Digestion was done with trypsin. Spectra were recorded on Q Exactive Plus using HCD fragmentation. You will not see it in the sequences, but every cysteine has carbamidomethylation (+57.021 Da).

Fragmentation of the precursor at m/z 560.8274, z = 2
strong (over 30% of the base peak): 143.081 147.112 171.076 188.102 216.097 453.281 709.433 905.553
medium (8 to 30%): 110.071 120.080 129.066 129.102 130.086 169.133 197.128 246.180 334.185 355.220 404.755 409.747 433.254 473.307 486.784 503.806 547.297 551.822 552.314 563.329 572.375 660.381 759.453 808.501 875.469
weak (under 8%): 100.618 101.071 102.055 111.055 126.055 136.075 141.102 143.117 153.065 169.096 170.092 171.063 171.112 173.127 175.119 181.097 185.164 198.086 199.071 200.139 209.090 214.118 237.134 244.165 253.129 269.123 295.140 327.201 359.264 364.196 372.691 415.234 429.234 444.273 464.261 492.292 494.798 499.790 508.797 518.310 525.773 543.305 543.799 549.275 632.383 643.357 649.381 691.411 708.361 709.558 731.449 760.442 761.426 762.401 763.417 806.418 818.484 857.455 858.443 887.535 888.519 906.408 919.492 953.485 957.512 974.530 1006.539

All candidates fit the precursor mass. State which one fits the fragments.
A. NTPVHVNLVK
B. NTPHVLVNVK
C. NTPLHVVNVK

Which one? A, NTPVHVNLVK. How many b and y ions does each candidate match? 16 for A, 13 for B and 11 for C.

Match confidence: 99%
Ion assignments: immonium H (110.071), y1-18 (129.102), y1-17 (130.086), y1 (147.112), internal PV-28 (169.133), a2 (188.102), internal PV (197.128), b2-18 (198.086), b2-17 (199.071), internal VN (214.118), b2 (216.097), internal VH (237.134), y2 (246.180), b3-18 (295.140), internal VNL (327.201), internal PVH (334.185), y6(2+) (355.220), y3 (359.264), b7-18(2+) (372.691), y7(2+) (404.755), b8-18(2+) (429.234), internal PVHV (433.254), y8(2+) (453.281), internal HVNL (464.261), y4 (473.307), y9-18(2+) (494.798), y9(2+) (503.806), internal PVHVN (547.297), b5 (549.275), parent-18(2+) (551.822), parent-17(2+) (552.314), y5 (572.375), internal PVHVNL (660.381), y6 (709.433), y7 (808.501), b8-18 (857.455), b8-17 (858.443), b8 (875.469), y8-17 (888.519), y8 (905.553), b9-17 (957.512), b9 (974.530)